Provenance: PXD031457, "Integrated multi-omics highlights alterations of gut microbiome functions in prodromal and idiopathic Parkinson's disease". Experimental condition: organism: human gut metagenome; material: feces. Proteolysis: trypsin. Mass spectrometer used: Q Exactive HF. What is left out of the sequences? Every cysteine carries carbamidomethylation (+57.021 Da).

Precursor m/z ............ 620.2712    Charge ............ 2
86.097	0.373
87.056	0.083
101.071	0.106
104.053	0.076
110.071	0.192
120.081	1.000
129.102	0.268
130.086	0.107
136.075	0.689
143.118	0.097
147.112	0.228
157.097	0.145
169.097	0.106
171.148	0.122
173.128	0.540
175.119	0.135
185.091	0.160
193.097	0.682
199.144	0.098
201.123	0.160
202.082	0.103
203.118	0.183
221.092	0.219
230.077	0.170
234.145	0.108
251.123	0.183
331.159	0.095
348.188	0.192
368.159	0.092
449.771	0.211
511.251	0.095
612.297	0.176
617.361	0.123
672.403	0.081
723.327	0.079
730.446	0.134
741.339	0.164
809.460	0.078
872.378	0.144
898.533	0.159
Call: GYFMETYNSK
Confidence: confident
Modifications: none
Molecular formula: C56H78N12O18S
Theoretical neutral mass: 1238.5278 Da
Backbone bonds with an ion: 8 of 9
Matched peaks: 120.081 Imm-F, 136.075 Imm-Y, 193.097 a_2, 129.102 y_1-H2O, 147.112 y_1, 221.092 b_2, 348.188 y_3, 612.297 y_5, 741.339 y_6, 872.378 y_7, 234.145 y_2, 130.086 y_1-NH3, 202.082 internal NS, 511.251 y_4, 331.159 y_3-NH3, 368.159 b_3, 87.056 Imm-N, 723.327 y_6-H2O, 104.053 Imm-M